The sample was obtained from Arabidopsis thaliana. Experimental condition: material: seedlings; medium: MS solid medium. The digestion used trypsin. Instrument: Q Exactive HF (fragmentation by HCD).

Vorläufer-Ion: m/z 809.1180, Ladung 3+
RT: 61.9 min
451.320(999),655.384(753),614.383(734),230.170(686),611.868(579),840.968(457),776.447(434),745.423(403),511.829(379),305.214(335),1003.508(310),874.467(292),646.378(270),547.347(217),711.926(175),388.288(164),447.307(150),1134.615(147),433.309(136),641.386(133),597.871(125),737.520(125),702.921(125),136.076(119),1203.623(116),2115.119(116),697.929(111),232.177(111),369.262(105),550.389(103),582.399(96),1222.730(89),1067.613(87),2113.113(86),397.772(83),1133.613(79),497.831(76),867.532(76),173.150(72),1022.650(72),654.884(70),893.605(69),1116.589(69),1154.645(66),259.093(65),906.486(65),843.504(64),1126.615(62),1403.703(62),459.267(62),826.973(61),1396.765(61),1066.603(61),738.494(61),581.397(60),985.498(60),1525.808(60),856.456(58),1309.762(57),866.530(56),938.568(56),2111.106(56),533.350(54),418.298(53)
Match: [TMTpro]-K[TMTpro]GVEAESIEEMYK[TMTpro]
How sure: 0.99
Molecular formula: C89[13C]21H180N18[15N]6O33S | Calculated monoisotopic mass: 2424.3392 Da | Precursor error: -2.9 ppm | Intensity explained: 71% | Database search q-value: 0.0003 | Order taken from the database: none
Ion assignments: {"y_1": 451.320, "y_2": 614.383, "y_3": 745.423, "y_4": 874.467, "y_5": 1003.508, "y_6": 1116.589, "y_7": 1203.623, "y_9": 1403.703, "b_1": 737.520, "b_1++": 369.262, "b_2++": 397.772, "b_3": 893.605, "b_3++": 447.307, "b_4": 1022.650, "b_4++": 511.829, "b_5++": 547.347, "b_6": 1222.730, "b_6++": 611.868, "b_7": 1309.762, "b_7++": 655.384, "b_8++": 711.926, "b_9++": 776.447, "b_10++": 840.968, "b_11++": 906.486, "y_1-H2O": 433.309, "y_4-H2O": 856.456, "y_5-H2O": 985.498, "b_7-H2O++": 646.378, "b_8-H2O++": 702.921, "internal-EE": 259.093, "Y immonium": 136.076, "cleaved tag": 305.214}